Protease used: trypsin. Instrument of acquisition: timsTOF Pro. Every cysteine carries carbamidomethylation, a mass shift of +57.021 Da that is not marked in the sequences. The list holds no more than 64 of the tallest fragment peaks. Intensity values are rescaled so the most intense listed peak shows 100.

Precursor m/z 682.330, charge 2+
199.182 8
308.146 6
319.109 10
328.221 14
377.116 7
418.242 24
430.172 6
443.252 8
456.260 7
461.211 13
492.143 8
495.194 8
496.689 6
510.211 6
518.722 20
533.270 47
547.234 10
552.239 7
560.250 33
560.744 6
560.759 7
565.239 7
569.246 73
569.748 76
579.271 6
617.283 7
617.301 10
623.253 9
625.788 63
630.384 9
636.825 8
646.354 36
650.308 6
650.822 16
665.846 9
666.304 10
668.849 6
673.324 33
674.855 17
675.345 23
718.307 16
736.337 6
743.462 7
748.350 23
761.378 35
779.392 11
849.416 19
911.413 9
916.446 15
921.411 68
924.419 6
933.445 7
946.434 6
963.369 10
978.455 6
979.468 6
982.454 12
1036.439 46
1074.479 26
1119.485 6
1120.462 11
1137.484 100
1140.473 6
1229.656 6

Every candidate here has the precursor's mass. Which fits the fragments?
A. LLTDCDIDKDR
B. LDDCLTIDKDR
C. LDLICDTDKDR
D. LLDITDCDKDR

Answer: A
Compare the matched b and y ions: 14 for A, 6 for B, 4 for C and 6 for D.

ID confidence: confident
Fragment annotation:
199.182: a2
328.221: b3
377.116: int. TDC
418.242: y3
443.252: b4
461.211: y7++
492.143: int. TDCD
510.211: y8-NH3++
518.722: y8++
533.270: y4
569.246: y9++
569.748: y9++ isotope
617.283: y10-NH3++
625.788: y10++
646.354: y5
673.324: precursor-H2O++
718.307: b6
761.378: y6
921.411: y7
1036.439: y8
1119.485: y9-H2O
1120.462: y9-NH3
1137.484: y9